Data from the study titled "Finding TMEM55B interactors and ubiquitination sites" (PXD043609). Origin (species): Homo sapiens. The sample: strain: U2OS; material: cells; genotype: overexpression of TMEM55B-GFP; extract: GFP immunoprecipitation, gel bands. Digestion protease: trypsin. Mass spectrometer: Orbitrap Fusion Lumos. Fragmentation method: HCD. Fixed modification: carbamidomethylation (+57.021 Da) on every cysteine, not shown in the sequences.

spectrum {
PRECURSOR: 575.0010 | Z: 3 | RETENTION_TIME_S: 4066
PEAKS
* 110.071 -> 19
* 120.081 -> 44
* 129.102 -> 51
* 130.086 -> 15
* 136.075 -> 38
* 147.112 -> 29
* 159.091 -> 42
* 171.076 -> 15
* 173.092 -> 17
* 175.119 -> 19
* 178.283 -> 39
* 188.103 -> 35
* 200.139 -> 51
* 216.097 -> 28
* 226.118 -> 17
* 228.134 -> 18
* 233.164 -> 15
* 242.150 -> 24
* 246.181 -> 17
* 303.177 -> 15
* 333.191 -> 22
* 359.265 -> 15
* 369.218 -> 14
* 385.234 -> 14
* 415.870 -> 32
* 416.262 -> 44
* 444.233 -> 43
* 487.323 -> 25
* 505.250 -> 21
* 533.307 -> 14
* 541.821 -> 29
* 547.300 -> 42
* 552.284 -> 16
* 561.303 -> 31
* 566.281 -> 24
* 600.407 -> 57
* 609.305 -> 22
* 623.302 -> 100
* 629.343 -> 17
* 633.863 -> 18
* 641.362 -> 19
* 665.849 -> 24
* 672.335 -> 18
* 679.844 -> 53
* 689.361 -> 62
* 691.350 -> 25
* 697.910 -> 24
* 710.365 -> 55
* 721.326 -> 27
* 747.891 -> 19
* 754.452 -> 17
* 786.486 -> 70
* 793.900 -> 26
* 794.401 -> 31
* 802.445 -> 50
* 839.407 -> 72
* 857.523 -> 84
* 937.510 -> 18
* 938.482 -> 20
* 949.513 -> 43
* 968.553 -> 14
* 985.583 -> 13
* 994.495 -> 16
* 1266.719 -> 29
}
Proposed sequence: NTLKPSPQAWLQLVK 99%
Modified residues: none
Elemental formula: C80H131N21O21
Precursor error: -1.0 ppm
Source protein: E3 ubiquitin-protein ligase RNF213 (RNF213, Q63HN8)
Location: 3873-3887
Stretches of unproven order: N1-T2, P5-S6
Fragment ions:
129.102	y1-H2O
130.086	y1-NH3
147.112	y1
159.091	imm. W
188.103	a2
216.097	b2
246.181	y2
359.265	y3
385.234	y6-NH3 2+
487.323	y4
533.307	y9-NH3 2+
541.821	y9 2+
600.407	y5
633.863	y11 2+
641.362	b6
697.910	y12 2+
754.452	y13 2+
786.486	y6
857.523	y7
937.510	b9
968.553	y8-NH3
985.583	y8
1266.719	y11